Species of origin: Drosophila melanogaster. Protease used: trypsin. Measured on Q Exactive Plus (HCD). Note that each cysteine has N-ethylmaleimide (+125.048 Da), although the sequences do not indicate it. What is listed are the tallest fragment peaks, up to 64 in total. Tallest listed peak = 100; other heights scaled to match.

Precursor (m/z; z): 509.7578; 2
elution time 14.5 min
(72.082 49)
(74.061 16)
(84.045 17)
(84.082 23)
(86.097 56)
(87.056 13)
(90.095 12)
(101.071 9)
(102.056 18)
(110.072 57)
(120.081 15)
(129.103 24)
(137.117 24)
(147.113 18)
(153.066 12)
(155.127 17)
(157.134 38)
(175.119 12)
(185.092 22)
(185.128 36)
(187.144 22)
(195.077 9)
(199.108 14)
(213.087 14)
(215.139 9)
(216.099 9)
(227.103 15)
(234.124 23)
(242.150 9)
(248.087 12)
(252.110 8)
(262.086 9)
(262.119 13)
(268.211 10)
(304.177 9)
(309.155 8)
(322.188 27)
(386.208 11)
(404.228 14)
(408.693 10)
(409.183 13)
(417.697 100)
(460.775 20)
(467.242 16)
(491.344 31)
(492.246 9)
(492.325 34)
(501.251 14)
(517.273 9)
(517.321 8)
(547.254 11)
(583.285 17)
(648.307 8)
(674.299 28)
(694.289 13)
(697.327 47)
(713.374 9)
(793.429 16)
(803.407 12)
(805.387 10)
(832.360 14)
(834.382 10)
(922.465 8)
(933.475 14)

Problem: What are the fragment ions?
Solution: 175.119 (y1 +R), 583.285 (y5), 697.327 (y6 +N), 834.382 (y7 +H), 417.697 (y7^2+), 185.128 (b2 +AL), 322.188 (b3 +H), 408.693 (y7-H2O^2+), 409.183 (y7-NH3^2+), 304.177 (b3-H2O), 157.134 (a2), 501.251 (parent-NH3^2+), 74.061 (imm T), 86.097 (imm L/I), 87.056 (imm N), 110.072 (imm H)

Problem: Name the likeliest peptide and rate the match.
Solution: ALHNSYTGR [90%]